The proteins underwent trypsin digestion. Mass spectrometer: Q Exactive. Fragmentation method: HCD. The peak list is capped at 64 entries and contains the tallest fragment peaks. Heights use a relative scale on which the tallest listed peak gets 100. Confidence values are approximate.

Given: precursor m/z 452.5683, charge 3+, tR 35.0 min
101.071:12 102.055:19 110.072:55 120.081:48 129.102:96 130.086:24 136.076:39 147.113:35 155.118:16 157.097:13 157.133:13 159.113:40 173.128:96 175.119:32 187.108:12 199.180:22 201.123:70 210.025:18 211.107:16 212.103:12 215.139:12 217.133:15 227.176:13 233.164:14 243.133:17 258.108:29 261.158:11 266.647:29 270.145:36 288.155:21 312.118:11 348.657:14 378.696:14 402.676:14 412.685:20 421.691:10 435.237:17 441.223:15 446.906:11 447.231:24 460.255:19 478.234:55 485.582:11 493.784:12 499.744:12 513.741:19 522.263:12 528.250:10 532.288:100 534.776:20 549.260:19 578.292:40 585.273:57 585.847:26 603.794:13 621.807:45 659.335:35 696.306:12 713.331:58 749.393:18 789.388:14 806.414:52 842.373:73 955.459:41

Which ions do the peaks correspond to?
175.119 y1 +R, 441.223 y3 +HE, 528.250 y4 +S, 585.273 y5 +G, 713.331 y6 +Q, 842.373 y7 +E, 421.691 y7^2, 955.459 y8 +L, 478.234 y8^2, 534.776 y9^2 +L, 578.292 y10^2 +S, 621.807 y11^2 +S, 201.123 b2 +LS, 288.155 b3 +S, 696.306 y6-17, 348.657 y6-17^2, 412.685 y7-18^2, 270.145 b3-18, 173.128 a2, 199.180 int(LL-28), 215.139 int(LE-28), 227.176 int(LL), 243.133 int(LE), 258.108 int(EQ), 101.071 imm. Q, 102.055 imm. E, 110.072 imm. H

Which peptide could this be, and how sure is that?
LSSLLEQGSHER
Conf.: 99%